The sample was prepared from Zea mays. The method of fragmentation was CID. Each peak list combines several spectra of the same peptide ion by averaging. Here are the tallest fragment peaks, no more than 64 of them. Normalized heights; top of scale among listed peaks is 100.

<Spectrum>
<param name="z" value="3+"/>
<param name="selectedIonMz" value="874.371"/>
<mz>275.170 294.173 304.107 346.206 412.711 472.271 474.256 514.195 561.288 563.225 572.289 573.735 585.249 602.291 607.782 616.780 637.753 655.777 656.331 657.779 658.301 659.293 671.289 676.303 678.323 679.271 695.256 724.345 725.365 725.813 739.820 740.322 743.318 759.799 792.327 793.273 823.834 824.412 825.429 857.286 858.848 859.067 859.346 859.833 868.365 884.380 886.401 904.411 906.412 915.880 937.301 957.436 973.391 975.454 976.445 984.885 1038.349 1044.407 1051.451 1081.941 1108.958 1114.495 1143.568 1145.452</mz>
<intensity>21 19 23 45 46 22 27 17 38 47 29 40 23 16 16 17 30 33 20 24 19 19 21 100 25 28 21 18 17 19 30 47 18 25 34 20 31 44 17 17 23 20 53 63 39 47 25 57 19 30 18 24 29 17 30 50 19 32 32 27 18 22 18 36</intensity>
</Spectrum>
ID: TDSTTGIDIAQQ[Deamidated]DETC[Carbamidomethyl]C[Carbamidomethyl]YSQAQK 70%; TDSTTGIDIAQ[Deamidated]QDETC[Carbamidomethyl]C[Carbamidomethyl]YSQAQK 25%
Same sequence; the site is what is uncertain.
Peak labels for the first candidate: y2 275.17 | b3 304.11 | y3 346.21 | y4 474.26 | y8-NH3^2 514.20 | y5 561.29 | b6 563.23 | y10^2 637.75 | b7-H2O 658.30 | b7 676.30 | y11^2 695.26 | y6 724.35 | y12^2 759.80 | y13^2 823.83 | y14^2 859.35 | parent-H2O^3 868.37 | y7 884.38 | b9-H2O 886.40 | b9 904.41 | y15^2 915.88 | b10-H2O 957.44 | y16^2 973.39 | b10 975.45 | y8 1044.41 | y19^2 1108.96 | y9 1145.45